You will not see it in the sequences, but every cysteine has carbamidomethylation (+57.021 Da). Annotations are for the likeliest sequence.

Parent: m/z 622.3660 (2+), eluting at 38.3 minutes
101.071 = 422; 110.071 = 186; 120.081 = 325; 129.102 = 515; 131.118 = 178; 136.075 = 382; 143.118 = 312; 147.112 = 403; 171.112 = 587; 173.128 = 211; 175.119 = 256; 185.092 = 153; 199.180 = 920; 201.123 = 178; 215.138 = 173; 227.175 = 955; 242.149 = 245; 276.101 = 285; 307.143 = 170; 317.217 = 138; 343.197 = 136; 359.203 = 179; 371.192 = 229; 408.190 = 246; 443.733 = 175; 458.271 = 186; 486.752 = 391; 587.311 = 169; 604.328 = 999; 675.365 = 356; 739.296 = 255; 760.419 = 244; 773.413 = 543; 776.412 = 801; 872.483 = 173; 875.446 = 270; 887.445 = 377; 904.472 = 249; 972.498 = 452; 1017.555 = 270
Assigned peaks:
| m/z | ion |
|---|---|
| 101.071 | Imm-Q |
| 129.102 | y1-H2O |
| 147.112 | y1 |
| 185.092 | internal PS |
| 199.180 | a2 |
| 227.175 | b2 |
| 242.149 | internal LQ |
| 343.197 | internal LQT |
| 371.192 | internal PSSV |
| 443.733 | y9-H2O++ |
| 604.328 | y6 |
| 675.365 | y7 |
| 776.412 | y8 |
| 887.445 | y9-NH3 |
| 904.472 | y9 |
| 1017.555 | y10 |
Candidate sequences: {"LLLQTAPSSVSK": "99%"}
Mods: none; Precursor error: -0.7 ppm; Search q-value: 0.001; Measured neutral mass: 1242.717 Da
Likely interfering peptide: AVTPDGTLGDGLK [z=2] - b2 171.112, y3 317.217, y8 760.419, y9 875.446, y10 972.498

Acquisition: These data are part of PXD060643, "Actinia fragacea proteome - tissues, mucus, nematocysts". The sample originates from Actinia fragacea. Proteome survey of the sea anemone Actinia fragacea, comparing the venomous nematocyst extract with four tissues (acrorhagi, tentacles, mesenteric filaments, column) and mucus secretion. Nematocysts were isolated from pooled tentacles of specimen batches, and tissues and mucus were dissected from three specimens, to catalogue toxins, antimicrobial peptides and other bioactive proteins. Recorded for this sample: material: nematocysts; extract: SDT buffer protein extract, trypsin digest. The protease used was trypsin. Instrument for these spectra: Q Exactive HF.